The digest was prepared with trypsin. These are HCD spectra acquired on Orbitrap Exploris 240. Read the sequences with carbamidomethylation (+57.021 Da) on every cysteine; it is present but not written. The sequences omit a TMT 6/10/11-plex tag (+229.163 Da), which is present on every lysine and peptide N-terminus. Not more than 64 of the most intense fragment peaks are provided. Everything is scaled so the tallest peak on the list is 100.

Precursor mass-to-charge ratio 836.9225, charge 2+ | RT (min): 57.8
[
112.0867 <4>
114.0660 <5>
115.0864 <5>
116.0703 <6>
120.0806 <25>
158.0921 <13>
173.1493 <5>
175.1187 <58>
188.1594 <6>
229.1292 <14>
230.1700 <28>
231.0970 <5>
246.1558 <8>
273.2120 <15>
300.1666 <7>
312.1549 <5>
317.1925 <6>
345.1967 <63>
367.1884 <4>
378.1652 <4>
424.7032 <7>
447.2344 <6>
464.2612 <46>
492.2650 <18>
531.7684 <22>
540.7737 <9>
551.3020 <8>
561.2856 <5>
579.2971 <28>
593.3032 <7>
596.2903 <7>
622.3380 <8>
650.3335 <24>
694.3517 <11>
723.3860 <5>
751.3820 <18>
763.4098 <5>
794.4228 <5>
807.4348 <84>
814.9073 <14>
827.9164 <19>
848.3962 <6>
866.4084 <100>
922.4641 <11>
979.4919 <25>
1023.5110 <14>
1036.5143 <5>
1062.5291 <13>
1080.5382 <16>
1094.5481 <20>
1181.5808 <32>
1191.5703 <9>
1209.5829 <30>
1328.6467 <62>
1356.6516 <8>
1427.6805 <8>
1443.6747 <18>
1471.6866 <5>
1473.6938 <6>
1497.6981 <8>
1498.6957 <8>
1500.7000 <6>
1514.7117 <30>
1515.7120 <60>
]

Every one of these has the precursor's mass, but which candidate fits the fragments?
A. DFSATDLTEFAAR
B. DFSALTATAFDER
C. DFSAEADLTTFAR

Answer: A (DFSATDLTEFAAR).

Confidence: 0.99
Explained peaks: 112.09 = imm(R-NH3); 120.08 = imm(F); 158.09 = y1-NH3; 175.12 = y1; 229.13 = y2-NH3; 230.17 = intact tag; 231.10 = internal TE; 246.16 = y2; 300.17 = y3-NH3; 317.19 = y3; 345.20 = b1; 378.17 = internal TEF; 447.23 = y4-NH3; 464.26 = y4; 492.27 = b2; 551.30 = a3; 561.29 = b3-H2O; 579.30 = b3; 593.30 = y5; 622.34 = a4; 650.33 = b4; 694.35 = y6; 723.39 = a5; 751.38 = b5; 807.43 = y7; 827.92 = parent-H2O 2+; 848.40 = b6-H2O; 866.41 = b6; 922.46 = y8; 979.49 = b7; 1023.51 = y9; 1062.53 = b8-H2O; 1080.54 = b8; 1094.55 = y10; 1181.58 = y11; 1191.57 = b9-H2O; 1209.58 = b9; 1328.65 = y12; 1356.65 = b10; 1427.68 = b11